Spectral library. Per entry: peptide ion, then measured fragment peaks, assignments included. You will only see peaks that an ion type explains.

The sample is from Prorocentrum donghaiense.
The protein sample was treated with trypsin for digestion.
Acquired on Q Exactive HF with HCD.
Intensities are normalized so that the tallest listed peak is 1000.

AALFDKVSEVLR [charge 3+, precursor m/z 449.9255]
603.344: 1000 [y(5)]
120.081: 993 [imm. F]
115.087: 990 [a(2)]
702.411: 658 [y(6)]
143.081: 447 [b(2)]
175.119: 414 [y(1)]
233.164: 319 [internal LF-CO]
157.133: 264 [internal AL-CO]
244.129: 250 [internal DK]
945.534: 247 [y(8)]
185.128: 154 [internal AL]
387.268: 152 [y(3)]
516.313: 116 [y(4)]
288.202: 109 [y(2)]
490.262: 93 [internal FDKV]
158.092: 89 [y(1)-NH3]
256.164: 86 [b(3)]
261.158: 84 [internal LF]
585.335: 81 [y(5)-H2O]
391.195: 78 [internal FDK]
271.174: 71 [y(2)-NH3]
185.164: 49 [internal VL-CO]
343.196: 42 [y(6)-NH3++]
316.149: 36 [internal VSE]
213.158: 31 [internal VL]
235.107: 29 [internal FD-CO]
376.187: 25 [internal LFD]
263.103: 25 [internal FD]
Confidence: secure, 99%

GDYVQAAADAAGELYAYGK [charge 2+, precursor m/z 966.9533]
136.075: 1000 [imm. Y]
336.118: 484 [b(3)]
367.196: 369 [y(3)]
204.134: 188 [y(2)]
129.102: 182 [y(1)-H2O]
1157.534: 146 [y(11)]
147.112: 145 [y(1)]
1228.576: 136 [y(12)]
1299.613: 134 [y(13)]
438.234: 134 [y(4)]
601.294: 131 [y(5)]
900.444: 127 [y(8)]
435.184: 121 [b(4)]
200.103: 95 [internal AAG]
101.071: 94 [imm. Q]
300.155: 90 [internal GEL]
1370.657: 85 [y(14)]
Confidence: secure, 99%

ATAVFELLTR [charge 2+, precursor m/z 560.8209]
226.118: 1000 [b(3)-H2O]
778.443: 980 [y(6)]
155.081: 675 [b(2)-H2O]
120.081: 647 [imm. F]
145.097: 347 [a(2)]
631.375: 343 [y(5)]
502.333: 338 [y(4)]
143.118: 329 [internal AV-CO]
877.511: 324 [y(7)]
175.118: 323 [y(1)]
948.549: 321 [y(8)]
173.092: 301 [b(2)]
244.128: 192 [b(3)]
171.112: 126 [internal AV]
389.249: 124 [y(3)]
276.165: 113 [y(2)]
315.201: 111 [a(4)]
277.117: 101 [internal FE]
158.092: 54 [y(1)-NH3]
199.180: 45 [internal LL-CO]
215.137: 38 [internal LT]
249.123: 37 [internal FE-CO]
343.195: 37 [b(4)]
219.147: 35 [internal VF-CO]
227.174: 34 [internal LL]
272.161: 34 [internal TAV]
390.199: 29 [internal FEL]
197.128: 28 [internal LT-H2O]
376.185: 27 [internal VFE]
247.144: 27 [internal VF]
Confidence: secure, 99%

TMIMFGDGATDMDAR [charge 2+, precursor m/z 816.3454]
233.095: 1000 [b(2)]
246.156: 515 [y(2)]
205.100: 491 [a(2)]
346.178: 429 [b(3)]
1008.402: 401 [y(10)]
1155.472: 352 [y(11)]
836.355: 318 [y(8)]
1286.513: 210 [y(12)]
217.136: 173 [internal MI-CO]
492.224: 156 [y(4)]
245.131: 138 [internal MI]
120.081: 133 [imm. F]
175.119: 124 [y(1)]
708.297: 88 [y(6)]
951.382: 85 [y(9)]
251.121: 79 [internal MF-CO]
104.053: 75 [imm. M]
1399.607: 63 [y(13)]
779.330: 40 [y(7)]
328.166: 37 [b(3)-H2O]
477.220: 32 [b(4)]
607.247: 32 [y(5)]
279.116: 30 [internal MF]
451.166: 27 [internal MFGD]
449.224: 25 [a(4)]
320.123: 15 [internal FGD]
361.182: 15 [y(3)]
158.092: 14 [y(1)-NH3]
244.093: 11 [internal DGA]
991.370: 11 [y(10)-NH3]
376.172: 10 [internal MIM]
336.138: 10 [internal MFG]
Confidence: secure, 99%

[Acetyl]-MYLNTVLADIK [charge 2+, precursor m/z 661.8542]
136.075: 1000 [imm. Y]
337.121: 170 [b(2)]
260.196: 121 [y(2)]
249.159: 116 [internal YL-CO]
873.502: 104 [y(8)]
147.112: 72 [y(1)]
559.342: 70 [y(5)]
375.223: 53 [y(3)]
856.476: 51 [y(8)-NH3]
129.102: 48 [y(1)-H2O]
146.063: 48 [a(1)]
446.259: 48 [y(4)]
300.155: 41 [internal LAD]
104.053: 38 [imm. M]
658.410: 36 [y(6)]
277.152: 32 [internal YL]
201.122: 30 [internal TV]
130.086: 30 [y(1)-NH3]
315.165: 29 [internal NTV]
216.097: 27 [internal NT]
297.155: 27 [internal NTV-H2O]
174.058: 25 [b(1)]
450.207: 23 [b(3)]
647.285: 23 [b(5)-H2O]
428.250: 23 [y(4)-H2O]
855.491: 22 [y(8)-H2O]
228.133: 19 [internal LN]
391.198: 18 [internal YLN]
311.171: 18 [internal LNT-H2O]
399.222: 15 [internal VLAD]
329.179: 15 [internal LNT]
183.112: 10 [internal TV-H2O]
Confidence: secure, 99%